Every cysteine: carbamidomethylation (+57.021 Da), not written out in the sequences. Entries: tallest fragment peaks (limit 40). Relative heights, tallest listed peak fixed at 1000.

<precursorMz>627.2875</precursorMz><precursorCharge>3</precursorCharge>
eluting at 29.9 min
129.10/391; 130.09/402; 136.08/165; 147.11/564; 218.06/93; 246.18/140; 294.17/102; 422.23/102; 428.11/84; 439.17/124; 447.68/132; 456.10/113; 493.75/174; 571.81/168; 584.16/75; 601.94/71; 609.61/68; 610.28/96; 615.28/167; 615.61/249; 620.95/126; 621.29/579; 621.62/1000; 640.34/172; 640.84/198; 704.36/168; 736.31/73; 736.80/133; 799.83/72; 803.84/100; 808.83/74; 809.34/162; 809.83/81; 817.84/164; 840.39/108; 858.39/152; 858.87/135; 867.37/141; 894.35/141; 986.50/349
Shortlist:
* [+43.0058]-N[+0.9840]GPCQHRPPYYGYVK (highly likely)
Mods: carbamylation on the N-terminus and deamidation on N1
Elemental formula: C84H118N24O24S
Calculated monoisotopic mass: 1878.8472 Da
Mass error: -3.4 ppm
Share of listed intensity explained: 77%
Observed mass: 1878.841 Da
Annotation: 147.11 y1, 246.18 y2, 986.50 y8, 493.75 y8²⁺, 571.81 y9²⁺, 640.34 y10²⁺, 704.36 y11²⁺, 447.68 b7²⁺, 736.31 b12²⁺, 817.84 b13²⁺, 867.37 b14²⁺, 129.10 y1-H2O, 130.09 y1-NH3, 439.17 b7-NH3²⁺, 808.83 b13-H2O²⁺, 809.34 b13-NH3²⁺, 858.39 b14-H2O²⁺, 858.87 b14-NH3²⁺, 621.29 p-H2O³⁺, 621.62 p-NH3³⁺, 294.17 int(HR), 422.23 int(QHR), 136.08 imm(Y), 640.84 y10²⁺ 13C

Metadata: The sample comes from Homo sapiens. Method used for fragmentation: HCD.